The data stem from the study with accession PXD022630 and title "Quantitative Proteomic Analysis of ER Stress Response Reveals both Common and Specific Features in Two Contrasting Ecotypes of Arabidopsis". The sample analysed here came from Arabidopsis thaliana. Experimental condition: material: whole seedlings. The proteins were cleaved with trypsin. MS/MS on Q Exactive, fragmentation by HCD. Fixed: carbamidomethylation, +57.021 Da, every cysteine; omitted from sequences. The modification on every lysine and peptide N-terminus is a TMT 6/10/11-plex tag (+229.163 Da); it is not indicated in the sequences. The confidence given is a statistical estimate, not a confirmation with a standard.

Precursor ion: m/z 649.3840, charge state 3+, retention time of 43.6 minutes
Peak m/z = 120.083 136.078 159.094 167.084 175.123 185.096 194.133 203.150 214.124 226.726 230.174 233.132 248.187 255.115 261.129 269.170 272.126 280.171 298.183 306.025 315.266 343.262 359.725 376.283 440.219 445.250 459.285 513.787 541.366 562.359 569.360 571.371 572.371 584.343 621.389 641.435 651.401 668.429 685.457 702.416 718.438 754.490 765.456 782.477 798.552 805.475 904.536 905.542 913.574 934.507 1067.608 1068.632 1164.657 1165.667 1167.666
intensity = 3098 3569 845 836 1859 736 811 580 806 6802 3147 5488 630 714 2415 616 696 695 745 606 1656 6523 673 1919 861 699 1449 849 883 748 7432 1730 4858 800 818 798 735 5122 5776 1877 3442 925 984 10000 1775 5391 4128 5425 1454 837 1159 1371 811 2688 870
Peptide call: LPEVNPYVSPSLFVR, 0.99
Elemental formula: C89[13C]4H145N20[15N]O24; Error: +21.9 ppm; Intensity explained: 61%; Bonds covered: 10 of 14; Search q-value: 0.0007; Measured neutral mass: 1945.130 Da
Marked peaks:
782.477 b5+
569.360 b3+
343.262 b1+
233.132 internal-PY-CO
805.475 y7+
668.429 b4+
904.536 y8+
136.078 imm Y
718.438 y6+
230.174 tag ion
120.083 imm F
261.129 internal-PY
175.123 y1+
315.266 a1+
1067.608 y9+
765.456 b5-NH3+
754.490 a5+
541.366 a3+
440.219 internal-PEVN
167.084 internal-SP-H2O
621.389 y5+
1164.657 y10+
214.124 internal-VN
298.183 internal-PSL
185.096 internal-SP
445.250 internal-PSLF
272.126 internal-SPS
280.171 internal-PSL-H2O
359.725 y6++